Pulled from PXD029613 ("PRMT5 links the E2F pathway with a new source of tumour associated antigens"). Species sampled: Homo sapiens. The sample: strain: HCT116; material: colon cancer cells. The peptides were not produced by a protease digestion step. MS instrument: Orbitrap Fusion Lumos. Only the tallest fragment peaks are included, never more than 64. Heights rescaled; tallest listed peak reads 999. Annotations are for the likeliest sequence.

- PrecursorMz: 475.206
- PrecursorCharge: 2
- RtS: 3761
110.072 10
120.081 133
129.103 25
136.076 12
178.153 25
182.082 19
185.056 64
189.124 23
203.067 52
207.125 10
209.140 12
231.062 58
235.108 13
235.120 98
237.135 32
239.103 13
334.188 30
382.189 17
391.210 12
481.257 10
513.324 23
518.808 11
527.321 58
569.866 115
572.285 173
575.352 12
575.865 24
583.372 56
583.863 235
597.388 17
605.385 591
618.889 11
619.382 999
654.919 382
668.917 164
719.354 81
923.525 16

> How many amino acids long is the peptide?
8 residues long.

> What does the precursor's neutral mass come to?
The value is 948.397 Da, the product of (m/z − 1.00728) and 2.

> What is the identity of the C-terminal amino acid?
It is tyrosine (Y).

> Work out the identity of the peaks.
182.082 -> y1 | 239.103 -> y2 | 572.285 -> y5 | 719.354 -> y6 | 231.062 -> b2 | 203.067 -> a2 | 110.072 -> imm H | 120.081 -> imm F | 136.076 -> imm Y

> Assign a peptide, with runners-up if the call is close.
DDFPHVGY (secure, 99%)

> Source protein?
Ribosome biogenesis protein BOP1 (BOP1, Q14137), residues 145 to 152.